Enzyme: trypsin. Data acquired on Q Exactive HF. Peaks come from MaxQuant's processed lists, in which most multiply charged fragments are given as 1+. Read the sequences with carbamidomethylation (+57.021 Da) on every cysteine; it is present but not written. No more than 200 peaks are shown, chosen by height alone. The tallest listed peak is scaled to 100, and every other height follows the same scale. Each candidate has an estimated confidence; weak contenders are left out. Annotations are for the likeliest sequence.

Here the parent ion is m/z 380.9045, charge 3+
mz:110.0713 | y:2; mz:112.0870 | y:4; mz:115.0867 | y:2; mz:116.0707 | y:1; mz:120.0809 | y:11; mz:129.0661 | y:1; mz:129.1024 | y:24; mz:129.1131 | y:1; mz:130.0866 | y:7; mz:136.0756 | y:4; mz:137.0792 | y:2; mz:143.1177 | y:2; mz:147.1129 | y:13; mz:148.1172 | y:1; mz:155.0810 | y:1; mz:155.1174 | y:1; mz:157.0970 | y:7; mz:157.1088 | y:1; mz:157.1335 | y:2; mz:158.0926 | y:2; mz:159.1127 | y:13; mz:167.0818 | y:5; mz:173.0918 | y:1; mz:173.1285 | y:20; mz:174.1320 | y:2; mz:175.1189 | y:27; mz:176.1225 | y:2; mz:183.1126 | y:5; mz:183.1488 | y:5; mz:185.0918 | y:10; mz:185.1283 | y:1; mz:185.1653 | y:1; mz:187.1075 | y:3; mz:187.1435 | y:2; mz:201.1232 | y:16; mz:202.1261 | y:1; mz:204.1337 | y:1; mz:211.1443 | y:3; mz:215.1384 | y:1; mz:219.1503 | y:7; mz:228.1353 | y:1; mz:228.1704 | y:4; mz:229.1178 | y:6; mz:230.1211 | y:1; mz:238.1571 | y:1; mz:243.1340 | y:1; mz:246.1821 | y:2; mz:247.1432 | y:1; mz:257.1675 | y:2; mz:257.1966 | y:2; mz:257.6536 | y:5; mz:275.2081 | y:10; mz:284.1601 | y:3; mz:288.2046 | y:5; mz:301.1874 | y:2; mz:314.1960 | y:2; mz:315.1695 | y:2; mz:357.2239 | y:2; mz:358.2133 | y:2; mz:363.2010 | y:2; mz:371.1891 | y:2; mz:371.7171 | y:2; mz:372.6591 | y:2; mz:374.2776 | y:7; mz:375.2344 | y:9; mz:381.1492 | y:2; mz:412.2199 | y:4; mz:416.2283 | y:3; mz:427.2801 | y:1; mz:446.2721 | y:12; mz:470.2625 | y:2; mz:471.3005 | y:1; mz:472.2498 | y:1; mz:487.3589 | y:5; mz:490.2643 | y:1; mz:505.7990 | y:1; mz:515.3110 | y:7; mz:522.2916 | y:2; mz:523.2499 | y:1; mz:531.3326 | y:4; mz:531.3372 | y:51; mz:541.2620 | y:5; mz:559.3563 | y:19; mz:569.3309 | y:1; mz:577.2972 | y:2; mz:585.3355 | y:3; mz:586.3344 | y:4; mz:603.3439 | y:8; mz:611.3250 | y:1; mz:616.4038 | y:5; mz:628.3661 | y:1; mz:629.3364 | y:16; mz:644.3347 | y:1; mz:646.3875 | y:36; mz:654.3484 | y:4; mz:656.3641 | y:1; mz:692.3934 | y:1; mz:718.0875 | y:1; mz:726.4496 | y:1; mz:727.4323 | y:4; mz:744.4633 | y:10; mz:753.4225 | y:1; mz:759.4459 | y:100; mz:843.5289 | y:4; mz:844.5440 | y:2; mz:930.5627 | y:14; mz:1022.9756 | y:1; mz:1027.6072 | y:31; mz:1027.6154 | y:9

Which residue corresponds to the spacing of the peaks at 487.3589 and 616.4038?
Observed 129.0449, residue mass 129.0426, matched to glutamate (E).

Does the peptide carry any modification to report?
Modifications to report: none.

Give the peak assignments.
147.1129: y1 +K | 275.2081: y2 +K | 374.2776: y3 +V | 487.3589: y4 +L | 616.4038: y5 +E | 744.4633: y6 +Q | 843.5289: y7 +V | 930.5627: y8 +S | 1027.6154: y9 +P | 211.1443: b2 +IP | 654.3484: b6 | 129.1024: y1-H2O | 130.0866: y1-NH3 | 257.1966: y2-H2O | 726.4496: y6-H2O | 727.4323: y6-NH3 | 505.7990: y9-NH3 2+ | 183.1488: a2 | 148.1172: y1 isotope

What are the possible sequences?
{"IPSVQELVKK": 0.99}

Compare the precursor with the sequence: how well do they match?
Theory gives m/z 380.9044; the error is then +0.2 ppm.

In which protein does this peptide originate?
Uncharacterized protein (LOC100842588, I1ITD0), residues 389 to 398.

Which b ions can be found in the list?
b2 and b6.